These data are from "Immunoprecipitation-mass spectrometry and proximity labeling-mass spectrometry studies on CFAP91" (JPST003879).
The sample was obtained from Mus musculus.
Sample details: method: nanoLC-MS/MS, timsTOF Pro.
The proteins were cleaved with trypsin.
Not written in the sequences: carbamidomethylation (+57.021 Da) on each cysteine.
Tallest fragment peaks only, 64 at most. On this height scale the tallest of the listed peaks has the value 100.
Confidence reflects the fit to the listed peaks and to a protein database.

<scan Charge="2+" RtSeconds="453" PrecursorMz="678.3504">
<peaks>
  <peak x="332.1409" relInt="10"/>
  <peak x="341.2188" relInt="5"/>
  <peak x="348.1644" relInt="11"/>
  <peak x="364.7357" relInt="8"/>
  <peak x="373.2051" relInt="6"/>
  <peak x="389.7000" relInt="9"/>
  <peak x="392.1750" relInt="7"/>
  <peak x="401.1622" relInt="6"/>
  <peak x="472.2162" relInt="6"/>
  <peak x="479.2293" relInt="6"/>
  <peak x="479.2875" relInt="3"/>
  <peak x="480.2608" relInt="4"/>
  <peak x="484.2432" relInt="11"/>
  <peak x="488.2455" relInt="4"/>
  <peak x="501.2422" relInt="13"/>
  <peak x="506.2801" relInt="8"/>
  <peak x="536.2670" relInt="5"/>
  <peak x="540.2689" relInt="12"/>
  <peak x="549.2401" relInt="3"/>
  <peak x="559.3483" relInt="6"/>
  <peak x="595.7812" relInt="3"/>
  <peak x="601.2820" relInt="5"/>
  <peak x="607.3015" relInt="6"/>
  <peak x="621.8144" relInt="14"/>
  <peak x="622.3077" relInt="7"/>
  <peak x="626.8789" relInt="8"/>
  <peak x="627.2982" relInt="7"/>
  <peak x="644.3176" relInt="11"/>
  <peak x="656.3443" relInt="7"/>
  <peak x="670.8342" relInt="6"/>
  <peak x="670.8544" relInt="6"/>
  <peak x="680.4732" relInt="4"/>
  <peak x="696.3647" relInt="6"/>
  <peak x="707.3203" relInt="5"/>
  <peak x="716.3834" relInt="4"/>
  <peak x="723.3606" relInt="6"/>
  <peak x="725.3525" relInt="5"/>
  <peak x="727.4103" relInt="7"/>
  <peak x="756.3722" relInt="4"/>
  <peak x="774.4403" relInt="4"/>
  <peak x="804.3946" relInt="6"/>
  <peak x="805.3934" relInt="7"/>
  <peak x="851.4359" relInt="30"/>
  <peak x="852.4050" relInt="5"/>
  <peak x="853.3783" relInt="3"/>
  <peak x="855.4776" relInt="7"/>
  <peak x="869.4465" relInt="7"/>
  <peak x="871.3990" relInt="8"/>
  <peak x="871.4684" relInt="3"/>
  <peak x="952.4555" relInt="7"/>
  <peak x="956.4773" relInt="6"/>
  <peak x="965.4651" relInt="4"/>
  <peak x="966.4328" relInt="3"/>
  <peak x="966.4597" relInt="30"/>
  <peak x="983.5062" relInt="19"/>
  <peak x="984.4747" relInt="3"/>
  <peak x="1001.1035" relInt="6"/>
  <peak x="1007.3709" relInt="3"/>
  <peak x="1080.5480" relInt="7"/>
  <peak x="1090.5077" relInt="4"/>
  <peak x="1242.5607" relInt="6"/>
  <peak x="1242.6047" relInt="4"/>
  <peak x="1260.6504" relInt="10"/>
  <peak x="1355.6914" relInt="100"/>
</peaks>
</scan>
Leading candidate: IYLDHLNNPEK (confidence 99%)
Modifications: none
Error: -1.4 ppm
Bond coverage: 7 of 10
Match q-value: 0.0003
From protein: WD repeat-containing protein 19 (Wdr19, Q3UGF1)
Peak assignments: 373.2051 is y3, 851.4359 is y7, 966.4597 is y8, 540.2689 is y9²⁺, 1242.6047 is y10, 621.8144 is y10²⁺, 869.4465 is b7, 983.5062 is b8, 1080.5480 is b9, 696.3647 is y6-H2O, 965.4651 is b8-H2O, 1355.6914 is parent